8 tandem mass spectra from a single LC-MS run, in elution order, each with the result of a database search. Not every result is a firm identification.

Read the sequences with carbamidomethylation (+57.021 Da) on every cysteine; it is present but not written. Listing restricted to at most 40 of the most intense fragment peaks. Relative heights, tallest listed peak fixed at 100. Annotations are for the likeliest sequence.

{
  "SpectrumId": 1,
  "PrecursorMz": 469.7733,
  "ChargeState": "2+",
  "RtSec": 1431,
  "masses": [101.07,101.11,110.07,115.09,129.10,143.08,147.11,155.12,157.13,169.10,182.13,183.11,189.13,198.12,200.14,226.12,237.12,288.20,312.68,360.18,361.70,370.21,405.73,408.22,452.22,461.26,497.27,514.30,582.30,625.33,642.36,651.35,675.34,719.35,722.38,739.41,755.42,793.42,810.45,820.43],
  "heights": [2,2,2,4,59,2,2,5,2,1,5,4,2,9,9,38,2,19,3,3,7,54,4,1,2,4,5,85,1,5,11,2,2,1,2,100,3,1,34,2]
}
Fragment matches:
288.20 → y2 +LR
514.30 → y4 +EP
739.41 → y6 +QP
370.21 → y6++
810.45 → y7 +A
405.73 → y7++
200.14 → b2 +KA
651.35 → b6
497.27 → y4-NH3
722.38 → y6-NH3
361.70 → y6-NH3++
793.42 → y7-NH3
182.13 → b2-H2O
183.11 → b2-NH3
408.22 → b4-NH3
101.11 → a1
461.26 → precursor-NH3++
198.12 → int(QP-CO)
226.12 → int(QP)
452.22 → int(QPEP)
101.07 → imm. Q
Ranking:
1. KAQPEPLR (confidence 0.75)
2. something else (confidence 0.25)
Measured neutral mass: 937.532 Da

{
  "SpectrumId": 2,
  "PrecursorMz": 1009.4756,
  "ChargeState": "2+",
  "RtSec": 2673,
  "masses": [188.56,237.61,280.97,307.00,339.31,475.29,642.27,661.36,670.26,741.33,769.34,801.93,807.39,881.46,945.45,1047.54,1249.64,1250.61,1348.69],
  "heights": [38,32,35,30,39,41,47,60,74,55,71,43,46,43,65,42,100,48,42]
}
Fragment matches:
475.29 → y4
661.36 → y6 +GE
1047.54 → y10
1249.64 → y12 +TT
1348.69 → y13 +V
670.26 → b6
769.34 → b7 +V
Ranking:
1. LDGSCHVTTASLDGETNLK (confidence 0.90)
Mods: only the fixed ones
Formula: C82H136N24O33S
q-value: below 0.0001
Measured neutral mass: 2016.937 Da

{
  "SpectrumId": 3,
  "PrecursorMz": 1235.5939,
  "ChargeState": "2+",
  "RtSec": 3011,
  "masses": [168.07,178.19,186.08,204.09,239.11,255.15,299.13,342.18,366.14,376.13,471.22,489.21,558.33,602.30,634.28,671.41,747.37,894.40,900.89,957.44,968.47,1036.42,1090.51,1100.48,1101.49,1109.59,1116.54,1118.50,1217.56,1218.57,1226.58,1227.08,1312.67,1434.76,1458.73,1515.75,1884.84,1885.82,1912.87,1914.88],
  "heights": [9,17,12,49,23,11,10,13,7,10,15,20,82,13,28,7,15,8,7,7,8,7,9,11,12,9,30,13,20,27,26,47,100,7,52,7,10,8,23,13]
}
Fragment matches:
558.33 → y5
671.41 → y6 +I
1434.76 → y12
1116.54 → y20++
239.11 → b2 +HT
1036.42 → b10
1912.87 → b17
1226.58 → precursor-H2O++
1227.08 → precursor-NH3++
299.13 → int(PNS)
Ranking:
1. HTPEGQEAADRDEVYTIPNSLK (confidence 0.60)
2. something else (confidence 0.40)
Measured neutral mass: 2469.173 Da

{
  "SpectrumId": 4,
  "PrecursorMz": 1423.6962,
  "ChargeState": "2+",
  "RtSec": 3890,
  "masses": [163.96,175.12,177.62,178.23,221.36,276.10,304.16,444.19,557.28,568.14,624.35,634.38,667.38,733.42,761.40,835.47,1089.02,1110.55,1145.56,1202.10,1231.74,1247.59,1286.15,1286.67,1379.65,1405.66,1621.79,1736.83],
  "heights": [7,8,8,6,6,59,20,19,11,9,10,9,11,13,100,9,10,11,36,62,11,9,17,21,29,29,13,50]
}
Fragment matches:
276.10 → y2 +PC
444.19 → y4 +PA
557.28 → y5 +L
1110.55 → y10
624.35 → b6
761.40 → b7 +H
1621.79 → b16
1736.83 → b17 +D
1089.02 → b21++
1145.56 → b22++ +L
1202.10 → b23++ +L
1286.15 → b25++ +PA
667.38 → int(PQSQLL)
Ranking:
1. GLARPEHPPPAPTGQDDPQSQLLPAPC (confidence 0.90)
Mods: only the fixed ones
Formula: C123H192N36O40S
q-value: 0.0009
Measured neutral mass: 2845.378 Da

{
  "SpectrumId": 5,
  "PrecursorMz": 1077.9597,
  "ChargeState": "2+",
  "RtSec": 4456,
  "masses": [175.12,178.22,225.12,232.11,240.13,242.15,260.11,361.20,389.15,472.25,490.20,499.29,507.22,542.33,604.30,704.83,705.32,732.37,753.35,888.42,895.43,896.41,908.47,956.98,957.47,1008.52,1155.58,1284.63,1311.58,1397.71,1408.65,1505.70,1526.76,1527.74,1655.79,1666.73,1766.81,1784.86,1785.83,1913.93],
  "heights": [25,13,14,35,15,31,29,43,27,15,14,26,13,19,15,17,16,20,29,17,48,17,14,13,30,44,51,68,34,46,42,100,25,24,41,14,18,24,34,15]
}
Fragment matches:
175.12 → y1 +R
361.20 → y2 +W
604.30 → y4 +QD
888.42 → y6 +HF
1311.58 → y9 +PYY
1408.65 → y10 +P
704.83 → y10++
1505.70 → y11 +P
753.35 → y11++
1766.81 → y13 +TC
260.11 → b2 +CV
389.15 → b3 +E
490.20 → b4 +T
232.11 → a2
Ranking:
1. CVETCPPPYYHFQDWR (confidence 0.99)
Mods: only the fixed ones
Formula: C98H131N25O27S2
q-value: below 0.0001
Measured neutral mass: 2153.905 Da

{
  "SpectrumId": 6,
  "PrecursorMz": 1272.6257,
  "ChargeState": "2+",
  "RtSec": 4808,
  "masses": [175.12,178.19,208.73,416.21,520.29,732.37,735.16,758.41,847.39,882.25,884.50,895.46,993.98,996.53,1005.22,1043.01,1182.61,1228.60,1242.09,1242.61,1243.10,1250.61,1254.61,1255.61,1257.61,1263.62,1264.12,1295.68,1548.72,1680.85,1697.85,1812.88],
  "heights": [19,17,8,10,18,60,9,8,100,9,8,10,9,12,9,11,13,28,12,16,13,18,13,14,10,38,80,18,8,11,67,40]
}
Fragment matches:
175.12 → y1 +R
758.41 → y7
895.46 → y8 +H
996.53 → y9 +T
1182.61 → y10 +W
1295.68 → y11 +L
1697.85 → y15
1812.88 → y16 +D
520.29 → b4
732.37 → b6 +PD
847.39 → b7 +D
1548.72 → b13
1043.01 → b18++
1680.85 → y15-NH3
1263.62 → precursor-H2O++
1264.12 → precursor-NH3++
Ranking:
1. IYSRPDDSVSELWTHAQVVGER (confidence 0.90)
Mods: none
Formula: C111H170N32O37
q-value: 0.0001
Measured neutral mass: 2543.237 Da

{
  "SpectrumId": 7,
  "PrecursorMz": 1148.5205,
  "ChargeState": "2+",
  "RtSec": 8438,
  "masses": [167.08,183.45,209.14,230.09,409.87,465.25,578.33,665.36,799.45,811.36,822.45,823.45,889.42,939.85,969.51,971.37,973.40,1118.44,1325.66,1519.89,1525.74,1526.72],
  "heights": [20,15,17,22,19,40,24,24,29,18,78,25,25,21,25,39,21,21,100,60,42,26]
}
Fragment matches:
465.25 → y4
578.33 → y5 +I
822.45 → y7 +PF
969.51 → y8 +F
1325.66 → y11 +PCV
971.37 → b9
230.09 → a2
Ranking:
1. CPPETDDGVPCVFPFIFNGK (confidence 0.90)
Mods: only the fixed ones
Formula: C104H150N24O31S2
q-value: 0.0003
Measured neutral mass: 2295.026 Da

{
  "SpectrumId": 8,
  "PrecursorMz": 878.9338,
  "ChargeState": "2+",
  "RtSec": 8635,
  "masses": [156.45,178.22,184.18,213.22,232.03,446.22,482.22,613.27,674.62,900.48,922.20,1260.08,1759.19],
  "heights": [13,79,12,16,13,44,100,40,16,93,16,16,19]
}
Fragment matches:
446.22 → y4
900.48 → y8
482.22 → b5
613.27 → b6 +M
Ranking:
1. (pyro)-QLEAGMLMPPFIPDSK (confidence 0.90)
Mods: cyclisation to pyroglutamate on the N-terminus
Formula: C80H125N17O23S2
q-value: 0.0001
Measured neutral mass: 1755.853 Da

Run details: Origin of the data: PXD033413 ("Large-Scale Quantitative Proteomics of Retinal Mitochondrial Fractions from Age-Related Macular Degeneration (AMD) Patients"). The biological material was derived from Homo sapiens. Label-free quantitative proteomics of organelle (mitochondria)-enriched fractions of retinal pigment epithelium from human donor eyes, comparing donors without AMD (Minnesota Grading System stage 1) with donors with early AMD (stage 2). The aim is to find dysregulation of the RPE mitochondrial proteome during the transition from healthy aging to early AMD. The sample: material: retinal pigment epithelium, organelle-enriched fraction; clinical group: no AMD (Minnesota Grading System stage 1). Digest: trypsin. The mass spectrometer was Orbitrap Fusion Lumos.